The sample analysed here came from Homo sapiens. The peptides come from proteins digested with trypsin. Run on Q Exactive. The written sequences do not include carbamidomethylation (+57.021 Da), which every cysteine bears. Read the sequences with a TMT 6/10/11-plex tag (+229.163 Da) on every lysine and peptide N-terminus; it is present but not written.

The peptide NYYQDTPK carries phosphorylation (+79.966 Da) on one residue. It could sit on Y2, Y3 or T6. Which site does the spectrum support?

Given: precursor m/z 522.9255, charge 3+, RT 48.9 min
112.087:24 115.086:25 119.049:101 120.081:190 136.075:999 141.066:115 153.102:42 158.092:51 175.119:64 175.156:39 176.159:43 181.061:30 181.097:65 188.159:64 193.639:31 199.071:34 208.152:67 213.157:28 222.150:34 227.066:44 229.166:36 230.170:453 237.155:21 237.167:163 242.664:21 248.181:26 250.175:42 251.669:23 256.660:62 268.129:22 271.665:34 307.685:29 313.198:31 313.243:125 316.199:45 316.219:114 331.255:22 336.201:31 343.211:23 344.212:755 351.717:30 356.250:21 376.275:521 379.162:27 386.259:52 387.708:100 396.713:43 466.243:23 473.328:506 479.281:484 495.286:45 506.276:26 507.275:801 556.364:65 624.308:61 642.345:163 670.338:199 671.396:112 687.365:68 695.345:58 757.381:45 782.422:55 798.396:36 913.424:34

Placement on T6 fits b3 at 670.338, b4 at 798.396 and b5 at 913.424; placement on Y3 does not. The assignment to T6 agrees with b2 at 507.275, b3 at 670.338 and b4 at 798.396, while the assignment to Y2 does not. The residue carrying it is T6: NYYQDT[Phospho]PK.

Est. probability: 99%
Interpreted peaks:
136.075	imm Y
230.170	whole tag
237.167	y2²⁺
316.219	a1
336.201	y4-H3PO4²⁺
344.212	b1
376.275	y1
473.328	y2
479.281	a2
507.275	b2
556.364	y3-H3PO4
642.345	a3
670.338	b3
671.396	y4-H3PO4
798.396	b4
913.424	b5